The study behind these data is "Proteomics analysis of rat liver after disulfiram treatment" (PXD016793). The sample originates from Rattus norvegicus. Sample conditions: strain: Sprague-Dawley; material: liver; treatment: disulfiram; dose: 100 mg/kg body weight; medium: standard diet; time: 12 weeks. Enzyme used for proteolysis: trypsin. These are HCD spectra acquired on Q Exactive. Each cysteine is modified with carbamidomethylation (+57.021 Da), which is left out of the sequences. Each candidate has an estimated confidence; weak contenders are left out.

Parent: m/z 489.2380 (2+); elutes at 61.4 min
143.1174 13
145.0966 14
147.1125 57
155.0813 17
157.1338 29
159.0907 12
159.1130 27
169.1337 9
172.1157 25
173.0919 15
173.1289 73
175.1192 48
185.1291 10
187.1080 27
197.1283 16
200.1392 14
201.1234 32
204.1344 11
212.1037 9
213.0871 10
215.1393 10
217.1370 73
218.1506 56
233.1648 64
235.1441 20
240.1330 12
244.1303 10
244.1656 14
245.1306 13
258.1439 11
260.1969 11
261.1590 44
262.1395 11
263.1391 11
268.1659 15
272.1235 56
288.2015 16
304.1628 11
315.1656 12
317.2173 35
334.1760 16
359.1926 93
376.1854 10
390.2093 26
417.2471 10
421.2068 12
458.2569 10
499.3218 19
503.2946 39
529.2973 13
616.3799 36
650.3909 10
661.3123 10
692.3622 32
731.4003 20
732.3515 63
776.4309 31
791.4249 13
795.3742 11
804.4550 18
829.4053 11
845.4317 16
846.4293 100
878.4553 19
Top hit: MN[Deamidated]DLLTNR
Match probability: 99%
Could also be: none close
Monoisotopic mass: 976.4648 Da; Precursor error: -3.4 ppm; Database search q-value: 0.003; Observed mass: 976.461 Da; Order taken from the database: T6-N7
Interpreted peaks: y(7) (846.4293), y(1) (175.1192), y(4) (503.2946), y(5) (616.3799), y(3) (390.2093), y(6) (731.4003), y(7)-17 (829.4053)